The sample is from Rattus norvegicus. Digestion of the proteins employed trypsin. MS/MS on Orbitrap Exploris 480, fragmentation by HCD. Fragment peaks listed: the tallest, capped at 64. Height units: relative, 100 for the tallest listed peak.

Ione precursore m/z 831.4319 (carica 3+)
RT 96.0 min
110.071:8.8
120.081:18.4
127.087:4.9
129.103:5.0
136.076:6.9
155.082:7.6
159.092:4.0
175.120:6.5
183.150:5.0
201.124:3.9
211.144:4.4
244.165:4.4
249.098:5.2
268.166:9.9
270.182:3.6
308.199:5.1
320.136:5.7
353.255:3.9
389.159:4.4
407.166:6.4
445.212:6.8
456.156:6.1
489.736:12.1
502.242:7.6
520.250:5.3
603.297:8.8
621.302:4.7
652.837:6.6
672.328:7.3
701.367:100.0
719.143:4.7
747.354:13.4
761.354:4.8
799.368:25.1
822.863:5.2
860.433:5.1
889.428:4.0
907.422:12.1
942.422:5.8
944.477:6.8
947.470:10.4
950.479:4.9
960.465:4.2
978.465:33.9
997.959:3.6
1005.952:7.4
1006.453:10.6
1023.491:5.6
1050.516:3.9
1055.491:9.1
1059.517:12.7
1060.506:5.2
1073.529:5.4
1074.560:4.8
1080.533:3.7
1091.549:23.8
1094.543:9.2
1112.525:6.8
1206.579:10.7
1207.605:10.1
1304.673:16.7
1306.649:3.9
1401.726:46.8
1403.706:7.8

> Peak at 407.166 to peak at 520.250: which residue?
The residue mass of leucine or isoleucine (L/I) is 113.084, which matches the gap of 113.084.

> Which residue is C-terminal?
Arginine, symbol R.

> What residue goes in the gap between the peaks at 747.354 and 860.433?
Difference 113.079, in line with leucine or isoleucine (L/I) (residue mass 113.084).

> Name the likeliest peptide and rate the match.
[Gln->pyro-Glu]-QHASLTGTQALPPLFSLGYHQSR
Match probability: 99%
Alternative assignments: -

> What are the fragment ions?
imm. H: 110.071
imm. F: 120.081
imm. Y: 136.076
y1: 175.120
int(LP-28): 183.150
int(SL): 201.124
int(LP): 211.144
b2: 249.098
int(LPP): 308.199
b3: 320.136
b4-18: 389.159
b4: 407.166
b9-18^2: 445.212
b10^2: 489.736
b5-18: 502.242
b5: 520.250
b6: 621.302
y11^2: 652.837
y5-18: 672.328
y12^2: 701.367
y6: 747.354
b8-18: 761.354
y7: 860.433
b9: 907.422
y8: 947.470
b10: 978.465
b11-18: 1073.529
b11: 1091.549
y9: 1094.543
y11: 1304.673
y12: 1401.726

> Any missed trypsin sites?
There are none.

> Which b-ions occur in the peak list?
b2, b3, b4, b5, b6, b9, b10 and b11.